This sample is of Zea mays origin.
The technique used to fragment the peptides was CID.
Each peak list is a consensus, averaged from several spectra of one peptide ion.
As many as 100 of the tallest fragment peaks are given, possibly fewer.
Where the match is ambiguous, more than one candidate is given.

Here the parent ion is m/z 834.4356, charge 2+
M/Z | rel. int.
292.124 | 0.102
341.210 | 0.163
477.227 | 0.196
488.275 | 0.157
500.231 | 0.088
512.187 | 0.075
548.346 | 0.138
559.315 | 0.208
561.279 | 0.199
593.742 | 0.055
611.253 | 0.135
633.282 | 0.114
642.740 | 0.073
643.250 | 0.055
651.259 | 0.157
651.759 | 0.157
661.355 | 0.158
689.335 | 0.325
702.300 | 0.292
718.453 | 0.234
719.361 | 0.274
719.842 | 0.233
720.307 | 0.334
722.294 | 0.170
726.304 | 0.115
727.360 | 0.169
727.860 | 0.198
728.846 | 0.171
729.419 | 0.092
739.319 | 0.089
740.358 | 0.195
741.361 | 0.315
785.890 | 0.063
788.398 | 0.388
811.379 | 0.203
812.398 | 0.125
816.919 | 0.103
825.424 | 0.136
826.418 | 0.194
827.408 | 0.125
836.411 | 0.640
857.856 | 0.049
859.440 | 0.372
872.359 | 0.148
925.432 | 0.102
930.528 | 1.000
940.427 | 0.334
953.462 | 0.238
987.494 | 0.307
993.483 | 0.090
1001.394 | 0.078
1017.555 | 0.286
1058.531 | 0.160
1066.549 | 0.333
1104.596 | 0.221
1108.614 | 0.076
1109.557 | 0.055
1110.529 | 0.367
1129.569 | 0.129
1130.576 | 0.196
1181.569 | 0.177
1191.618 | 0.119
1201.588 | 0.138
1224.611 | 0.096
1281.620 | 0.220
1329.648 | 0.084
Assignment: LTFDSSSPN[+0.9840]GILLFR
Certainty: 99%
Also possible: none close
Molecular formula: C76H118N18O24 | Share of listed intensity explained: 25% | Bonds covered: 7 of 14 | Residues whose order the peaks leave open: L1-T2, F3-D4, P8-N9, G10-I11, L12-R15
Matched peaks: {"y8": 930.528, "b7-18": 720.307, "y9": 1017.555, "y6": 718.453, "y10": 1104.596, "y13^2 13C": 727.860, "b4": 477.227, "y13^2": 727.360, "y4": 548.346, "prec-18^2": 825.424, "y11": 1191.618, "b6-18": 633.282, "b13-17": 1329.648}